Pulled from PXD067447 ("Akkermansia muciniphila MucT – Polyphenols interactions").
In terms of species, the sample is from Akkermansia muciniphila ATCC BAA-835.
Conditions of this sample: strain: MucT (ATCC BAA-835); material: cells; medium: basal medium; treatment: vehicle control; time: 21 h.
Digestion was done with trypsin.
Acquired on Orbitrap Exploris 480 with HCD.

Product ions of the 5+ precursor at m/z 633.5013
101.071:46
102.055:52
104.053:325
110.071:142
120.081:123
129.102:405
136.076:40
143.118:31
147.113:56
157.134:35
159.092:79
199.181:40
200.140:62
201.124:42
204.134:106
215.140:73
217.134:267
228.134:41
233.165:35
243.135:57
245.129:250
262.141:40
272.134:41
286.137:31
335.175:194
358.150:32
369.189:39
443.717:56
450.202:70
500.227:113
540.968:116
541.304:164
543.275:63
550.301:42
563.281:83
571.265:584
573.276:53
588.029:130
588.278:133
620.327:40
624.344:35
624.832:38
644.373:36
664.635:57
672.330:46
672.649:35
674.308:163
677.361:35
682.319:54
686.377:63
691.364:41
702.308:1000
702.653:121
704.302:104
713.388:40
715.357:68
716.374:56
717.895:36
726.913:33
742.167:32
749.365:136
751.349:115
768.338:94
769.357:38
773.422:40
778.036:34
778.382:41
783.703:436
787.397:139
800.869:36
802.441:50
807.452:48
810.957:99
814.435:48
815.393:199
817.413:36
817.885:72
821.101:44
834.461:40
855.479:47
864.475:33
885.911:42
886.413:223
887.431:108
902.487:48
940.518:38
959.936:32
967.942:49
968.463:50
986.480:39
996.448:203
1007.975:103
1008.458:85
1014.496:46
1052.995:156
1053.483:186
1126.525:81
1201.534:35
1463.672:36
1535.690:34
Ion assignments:
y1+ +K	147.113
y2+ +G	204.134
y3+ +M	335.175
y4+ +D	450.202
y5+ +L	563.281
y6+ +W	749.365
y7+ +H	886.413
y7++	443.717
y8+ +Q	1014.496
y10++ +YW	682.319
y12+ +GD	1535.690
y12++	768.338
y13++ +V	817.885
y15++ +YH	967.942
y16++ +G	996.448
y16+++	664.635
y17++ +I	1052.995
y18++ +F	1126.525
y18+++	751.349
y19+++ +P	783.703
b2+ +RD	272.134
b3+ +P	369.189
b4+ +M	500.227
b5+ +A	571.265
b5++	286.137
b6+ +M	702.308
b7+ +L	815.393
y1-H2O+	129.102
a5+	543.275
a6+	674.308
a7+	787.397
PF-CO internal	217.134
PF internal	245.129
GYH internal	358.150
PFIGYH internal	715.357
imm. Q	101.071
imm. M	104.053
imm. H	110.071
imm. F	120.081
imm. Y	136.076
imm. W	159.092
Top hit: RDPMAMLPFIGYHVGDYWQHWLDMGK (99%)
Elemental formula: C147H207N37O36S3
Calculated monoisotopic mass: 3162.4667 Da
Precursor mass error: +1.1 ppm
Measured neutral mass: 3162.470 Da